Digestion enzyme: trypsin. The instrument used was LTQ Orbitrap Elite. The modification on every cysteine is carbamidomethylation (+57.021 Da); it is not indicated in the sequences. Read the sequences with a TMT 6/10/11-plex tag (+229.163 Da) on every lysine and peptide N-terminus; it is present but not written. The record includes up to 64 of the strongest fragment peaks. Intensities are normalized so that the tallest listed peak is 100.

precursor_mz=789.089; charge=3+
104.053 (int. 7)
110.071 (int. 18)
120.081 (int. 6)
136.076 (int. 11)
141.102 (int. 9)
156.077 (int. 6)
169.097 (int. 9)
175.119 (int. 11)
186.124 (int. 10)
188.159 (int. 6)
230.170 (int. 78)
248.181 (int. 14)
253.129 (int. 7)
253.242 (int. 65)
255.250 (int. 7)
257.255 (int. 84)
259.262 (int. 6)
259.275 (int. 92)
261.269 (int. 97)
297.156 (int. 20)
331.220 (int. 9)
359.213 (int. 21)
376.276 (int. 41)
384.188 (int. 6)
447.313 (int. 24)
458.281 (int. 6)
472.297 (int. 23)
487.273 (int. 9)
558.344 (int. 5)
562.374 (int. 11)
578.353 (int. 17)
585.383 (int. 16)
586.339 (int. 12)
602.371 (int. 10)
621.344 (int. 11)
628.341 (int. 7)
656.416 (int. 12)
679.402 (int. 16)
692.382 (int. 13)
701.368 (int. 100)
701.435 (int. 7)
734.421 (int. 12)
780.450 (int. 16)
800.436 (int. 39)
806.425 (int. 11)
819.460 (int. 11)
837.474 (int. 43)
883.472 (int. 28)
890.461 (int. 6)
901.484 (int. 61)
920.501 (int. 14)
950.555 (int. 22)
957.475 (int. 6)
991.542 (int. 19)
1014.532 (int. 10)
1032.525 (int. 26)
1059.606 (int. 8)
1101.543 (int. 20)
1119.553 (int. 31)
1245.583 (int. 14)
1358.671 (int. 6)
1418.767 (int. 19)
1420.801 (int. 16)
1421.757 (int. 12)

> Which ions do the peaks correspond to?
104.053 is M immonium | 141.102 is PA-CO internal | 169.097 is PA internal | 230.170 is whole tag | 297.156 is PAQ internal | 331.220 is a1 | 359.213 is b1 | 376.276 is y1 | 384.188 is SPAQ internal | 447.313 is y2 | 487.273 is b3 | 558.344 is a4 | 578.353 is y3 | 586.339 is b4 | 679.402 is y4 | 701.368 is b5 | 780.450 is y5 | 800.436 is b6 | 819.460 is y6-H2O | 837.474 is y6 | 883.472 is b7-H2O | 890.461 is y15²⁺ | 901.484 is b7 | 950.555 is y7 | 1032.525 is b8 | 1101.543 is b9-H2O | 1119.553 is b9

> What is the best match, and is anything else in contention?
EAGVDVTMSPAQLGTTMAK
Assignment confidence: 0.99